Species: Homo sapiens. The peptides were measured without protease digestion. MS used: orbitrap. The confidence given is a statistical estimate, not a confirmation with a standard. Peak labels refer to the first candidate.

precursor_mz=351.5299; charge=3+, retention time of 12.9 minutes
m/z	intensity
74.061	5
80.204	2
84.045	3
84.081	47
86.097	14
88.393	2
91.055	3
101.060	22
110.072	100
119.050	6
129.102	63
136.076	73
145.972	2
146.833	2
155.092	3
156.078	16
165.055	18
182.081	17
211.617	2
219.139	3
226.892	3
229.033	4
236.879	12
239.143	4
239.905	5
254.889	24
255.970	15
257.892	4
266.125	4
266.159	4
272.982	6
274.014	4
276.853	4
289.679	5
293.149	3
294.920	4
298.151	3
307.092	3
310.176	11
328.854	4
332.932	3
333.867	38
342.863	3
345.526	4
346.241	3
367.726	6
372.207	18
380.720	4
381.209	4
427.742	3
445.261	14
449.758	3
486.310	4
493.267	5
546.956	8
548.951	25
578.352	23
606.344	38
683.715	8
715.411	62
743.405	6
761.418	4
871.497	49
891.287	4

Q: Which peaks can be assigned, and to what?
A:
Q-NH3 immonium: 84.045
K-NH3 immonium: 84.081
L/I immonium: 86.097
H immonium: 110.072
Y immonium: 136.076
y1: 182.081
b3²⁺: 211.617
b2: 266.125
int HK: 266.159
y2-NH3: 293.149
y2: 310.176
p-H2O³⁺: 345.526
b6²⁺: 372.207
b7-NH3²⁺: 427.742
b4: 493.267
a5: 578.352
b5: 606.344
a6: 715.411
b6: 743.405
b7: 871.497

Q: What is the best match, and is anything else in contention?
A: HQRALHKY (confidence 99%)

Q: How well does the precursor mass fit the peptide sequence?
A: Taking 351.5298 as the calculated m/z, the error equals +0.3 ppm.

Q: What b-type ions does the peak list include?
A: b2, b3, b4, b5, b6 and b7.

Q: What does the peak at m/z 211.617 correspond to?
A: Assignment for m/z 211.617: b3²⁺, i.e. the first 3 residues (HQR), charge 2+.

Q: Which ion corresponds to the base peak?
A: The signal at m/z 110.072 is annotated H immonium: the immonium ion of histidine.